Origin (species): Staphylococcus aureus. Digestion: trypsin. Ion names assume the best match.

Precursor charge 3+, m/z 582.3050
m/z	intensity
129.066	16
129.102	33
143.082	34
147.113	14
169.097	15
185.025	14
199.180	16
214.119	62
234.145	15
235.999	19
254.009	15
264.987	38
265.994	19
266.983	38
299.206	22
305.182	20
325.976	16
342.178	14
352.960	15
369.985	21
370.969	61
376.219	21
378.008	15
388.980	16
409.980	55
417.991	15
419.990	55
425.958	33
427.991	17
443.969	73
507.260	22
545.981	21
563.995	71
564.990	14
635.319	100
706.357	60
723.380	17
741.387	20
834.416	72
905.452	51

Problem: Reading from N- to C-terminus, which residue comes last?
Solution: Lysine [K].

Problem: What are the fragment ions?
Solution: y1 = 147.113, y2 = 234.145, y3 = 305.182, y4 = 376.219, y5 = 507.260, y7 = 635.319, y8 = 706.357, y10 = 834.416, y11 = 905.452, b2 = 143.082, b3 = 214.119, b10 = 741.387, y1-H2O = 129.102, b10-H2O = 723.380, internal GA = 129.066

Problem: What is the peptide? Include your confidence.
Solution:
* AAAIGAGTAGVAGAAGAMAASK [firm, 99%]

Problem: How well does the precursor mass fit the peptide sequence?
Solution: The calculated value is m/z 582.3052, and the resulting error is -0.3 ppm.

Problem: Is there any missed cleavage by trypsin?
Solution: No site was missed.

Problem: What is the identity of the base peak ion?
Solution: m/z 635.319: y7, the last 7 residues (GAMAASK), charge 1+.

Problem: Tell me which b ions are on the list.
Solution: b2, b3 and b10.